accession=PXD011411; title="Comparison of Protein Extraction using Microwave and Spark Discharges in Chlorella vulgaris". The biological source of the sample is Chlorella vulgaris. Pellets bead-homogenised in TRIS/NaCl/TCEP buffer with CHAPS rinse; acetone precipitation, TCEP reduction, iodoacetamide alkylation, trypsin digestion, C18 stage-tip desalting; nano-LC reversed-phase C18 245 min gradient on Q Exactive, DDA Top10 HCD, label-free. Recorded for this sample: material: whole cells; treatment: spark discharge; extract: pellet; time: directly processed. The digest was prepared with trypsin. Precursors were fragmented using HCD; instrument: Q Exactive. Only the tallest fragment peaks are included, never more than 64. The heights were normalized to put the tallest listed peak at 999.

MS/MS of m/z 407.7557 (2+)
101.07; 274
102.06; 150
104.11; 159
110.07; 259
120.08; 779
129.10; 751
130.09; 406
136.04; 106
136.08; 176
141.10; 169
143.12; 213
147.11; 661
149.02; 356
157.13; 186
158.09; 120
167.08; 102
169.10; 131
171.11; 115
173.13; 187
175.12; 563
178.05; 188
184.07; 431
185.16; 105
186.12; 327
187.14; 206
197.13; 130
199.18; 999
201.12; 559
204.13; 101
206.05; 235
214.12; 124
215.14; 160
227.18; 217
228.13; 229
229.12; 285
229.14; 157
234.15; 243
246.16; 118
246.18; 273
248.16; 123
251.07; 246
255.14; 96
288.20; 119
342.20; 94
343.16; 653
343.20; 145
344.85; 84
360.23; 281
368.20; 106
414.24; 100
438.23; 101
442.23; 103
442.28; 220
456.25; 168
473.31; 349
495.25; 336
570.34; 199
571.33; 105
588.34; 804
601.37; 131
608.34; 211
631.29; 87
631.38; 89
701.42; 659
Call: ILDINVK 99%
PTMs: none
Chemical formula: C37H67N9O11
Monoisotopic mass: 813.4960 Da
Intensity explained: 40%
Backbone bonds with an ion: 6 of 6
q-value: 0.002
Protein's organism: Chlorella vulgaris
Residues the ladder does not order: none
Assigned peaks:
199.18 → a2
588.34 → y5
129.10 → y1-H2O
147.11 → y1
701.42 → y6
343.16 → internal-DIN
130.09 → y1-NH3
473.31 → y4
360.23 → y3
246.18 → y2
227.18 → b2
456.25 → internal-LDIN
343.20 → y3-NH3
442.23 → internal-DINV
342.20 → b3